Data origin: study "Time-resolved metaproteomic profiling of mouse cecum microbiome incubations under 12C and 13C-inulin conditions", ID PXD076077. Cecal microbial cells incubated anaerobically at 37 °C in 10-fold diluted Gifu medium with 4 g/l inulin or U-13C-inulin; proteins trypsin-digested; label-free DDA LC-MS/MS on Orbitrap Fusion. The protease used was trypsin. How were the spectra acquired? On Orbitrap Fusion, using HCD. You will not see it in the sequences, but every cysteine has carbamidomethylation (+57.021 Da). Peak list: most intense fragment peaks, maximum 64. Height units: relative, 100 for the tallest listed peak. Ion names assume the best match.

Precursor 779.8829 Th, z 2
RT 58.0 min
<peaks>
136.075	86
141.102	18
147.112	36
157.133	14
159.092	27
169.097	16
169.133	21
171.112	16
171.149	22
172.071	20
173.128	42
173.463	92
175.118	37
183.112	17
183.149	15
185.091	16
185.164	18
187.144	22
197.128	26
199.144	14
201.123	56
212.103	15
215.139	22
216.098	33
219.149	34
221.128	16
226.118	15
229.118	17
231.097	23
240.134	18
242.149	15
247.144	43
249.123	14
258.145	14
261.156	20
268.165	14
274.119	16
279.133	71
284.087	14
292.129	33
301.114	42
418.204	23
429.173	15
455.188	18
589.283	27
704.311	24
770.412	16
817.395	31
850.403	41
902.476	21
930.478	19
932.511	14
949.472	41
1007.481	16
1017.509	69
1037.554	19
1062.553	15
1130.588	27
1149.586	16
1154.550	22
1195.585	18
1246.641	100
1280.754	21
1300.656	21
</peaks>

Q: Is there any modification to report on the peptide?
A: Nope.

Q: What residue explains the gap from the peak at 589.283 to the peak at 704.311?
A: Observed 115.028, residue mass 115.027, matched to aspartate (D).

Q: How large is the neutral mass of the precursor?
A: 1557.751 Da, the result of (m/z minus 1.00728) times 2.

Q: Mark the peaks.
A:
ion	m/z
y1	175.118
y4	589.283
y5	704.311
y6	817.395
y7	930.478
y8	1017.509
y9	1130.588
b2	172.071
b3	301.114
b4	429.173
b3-NH3	284.087
imm(W)	159.092

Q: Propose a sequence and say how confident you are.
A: NGEQISLLDWNNR
Confidence: very high
Also possible: none

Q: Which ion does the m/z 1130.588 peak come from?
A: It is y9 at m/z 1130.588: the last 9 residues (ISLLDWNNR), charge 1+.

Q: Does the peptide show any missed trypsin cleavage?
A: None were missed.